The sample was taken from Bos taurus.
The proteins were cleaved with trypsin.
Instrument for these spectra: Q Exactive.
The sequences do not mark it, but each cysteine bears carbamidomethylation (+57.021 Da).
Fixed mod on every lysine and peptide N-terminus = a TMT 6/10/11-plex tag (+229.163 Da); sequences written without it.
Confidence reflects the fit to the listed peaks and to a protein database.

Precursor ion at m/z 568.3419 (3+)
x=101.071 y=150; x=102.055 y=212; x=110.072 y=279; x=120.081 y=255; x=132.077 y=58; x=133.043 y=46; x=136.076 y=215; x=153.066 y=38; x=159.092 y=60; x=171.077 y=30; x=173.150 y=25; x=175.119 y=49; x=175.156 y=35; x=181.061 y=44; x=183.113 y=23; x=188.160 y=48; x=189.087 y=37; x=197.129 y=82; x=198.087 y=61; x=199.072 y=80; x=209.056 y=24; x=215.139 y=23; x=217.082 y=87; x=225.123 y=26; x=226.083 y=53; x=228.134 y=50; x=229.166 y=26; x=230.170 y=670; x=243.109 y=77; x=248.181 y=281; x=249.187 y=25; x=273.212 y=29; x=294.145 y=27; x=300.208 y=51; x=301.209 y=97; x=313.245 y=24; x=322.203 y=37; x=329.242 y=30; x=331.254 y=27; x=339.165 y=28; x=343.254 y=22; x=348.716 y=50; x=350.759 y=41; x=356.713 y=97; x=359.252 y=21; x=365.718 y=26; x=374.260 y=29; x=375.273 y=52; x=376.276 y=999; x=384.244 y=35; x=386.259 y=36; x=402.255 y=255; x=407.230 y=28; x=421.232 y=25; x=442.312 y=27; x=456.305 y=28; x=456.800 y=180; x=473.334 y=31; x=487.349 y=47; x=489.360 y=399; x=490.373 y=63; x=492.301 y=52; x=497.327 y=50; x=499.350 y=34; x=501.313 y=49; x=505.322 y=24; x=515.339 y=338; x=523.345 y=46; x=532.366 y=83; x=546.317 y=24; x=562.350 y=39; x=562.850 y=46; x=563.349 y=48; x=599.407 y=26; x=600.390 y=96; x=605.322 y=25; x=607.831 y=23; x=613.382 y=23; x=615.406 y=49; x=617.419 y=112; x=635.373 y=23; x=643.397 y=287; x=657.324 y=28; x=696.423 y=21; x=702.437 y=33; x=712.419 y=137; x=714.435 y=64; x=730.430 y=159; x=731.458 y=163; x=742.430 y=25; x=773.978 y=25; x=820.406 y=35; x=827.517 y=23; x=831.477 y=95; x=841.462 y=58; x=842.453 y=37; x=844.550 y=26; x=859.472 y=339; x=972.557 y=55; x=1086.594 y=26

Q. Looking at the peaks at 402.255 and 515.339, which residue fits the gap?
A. The peaks are 113.084 apart, matching leucine or isoleucine (L/I) with residue mass 113.084.

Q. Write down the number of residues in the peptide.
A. 11 residues in total.

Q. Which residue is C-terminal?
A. Lysine (K).

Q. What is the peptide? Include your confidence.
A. ATLQSELNQIK
Match probability: 99%
Competing matches: n/a

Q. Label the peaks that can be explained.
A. y1 (376.276); y2 (489.360); y3 (617.419); y4 (731.458); y5 (844.550); b1 (301.209); b2 (402.255); b3 (515.339); b4 (643.397); b5 (730.430); b6 (859.472); b7 (972.557); b8 (1086.594); y1-NH3 (359.252); y3-H2O (599.407); y3-NH3 (600.390); y4-NH3 (714.435); y5-NH3 (827.517); b2-H2O (384.244); b3-H2O (497.327); b5-H2O (712.419); b6-H2O (841.462); b6-NH3 (842.453); a1 (273.212); a2 (374.260); a3 (487.349); a4 (615.406); a5 (702.437); a6 (831.477); internal SE-CO (189.087); internal TL-H2O (197.129); internal SE-H2O (199.072); internal TL (215.139); internal SE (217.082); internal LN (228.134); internal NQ (243.109); imm(Q) (101.071); imm(E) (102.055); cleaved tag (230.170)